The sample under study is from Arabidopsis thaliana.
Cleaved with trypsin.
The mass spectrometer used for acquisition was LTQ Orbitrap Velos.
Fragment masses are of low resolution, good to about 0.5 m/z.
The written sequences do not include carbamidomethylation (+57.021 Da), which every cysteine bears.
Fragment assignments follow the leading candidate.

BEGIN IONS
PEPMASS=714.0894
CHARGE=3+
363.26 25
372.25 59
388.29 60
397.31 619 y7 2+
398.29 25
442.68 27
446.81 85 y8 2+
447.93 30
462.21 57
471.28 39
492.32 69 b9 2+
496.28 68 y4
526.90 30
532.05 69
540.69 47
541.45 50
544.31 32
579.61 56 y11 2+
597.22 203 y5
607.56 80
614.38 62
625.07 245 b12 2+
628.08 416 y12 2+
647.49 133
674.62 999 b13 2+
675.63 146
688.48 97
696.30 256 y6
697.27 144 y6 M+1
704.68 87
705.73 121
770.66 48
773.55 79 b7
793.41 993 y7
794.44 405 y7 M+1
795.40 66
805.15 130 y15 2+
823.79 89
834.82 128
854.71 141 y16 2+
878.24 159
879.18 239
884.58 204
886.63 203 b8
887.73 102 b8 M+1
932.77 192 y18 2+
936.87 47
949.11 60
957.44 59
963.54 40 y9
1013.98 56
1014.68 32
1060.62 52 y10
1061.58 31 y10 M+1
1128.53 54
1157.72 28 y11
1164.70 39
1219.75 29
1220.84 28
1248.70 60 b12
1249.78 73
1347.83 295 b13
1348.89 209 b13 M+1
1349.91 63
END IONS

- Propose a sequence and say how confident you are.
  LYGVVLKLPPPAVPVTASYR [0.99]

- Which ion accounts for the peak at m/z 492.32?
  The ion at m/z 492.32 is b9 2+, corresponding to the first 9 residues (LYGVVLKLP), charge 2+.

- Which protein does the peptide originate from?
  Flowering time control protein FPA (FPA, Q8LPQ9), residues 554 to 573 (other genes whose proteins hold it: 4).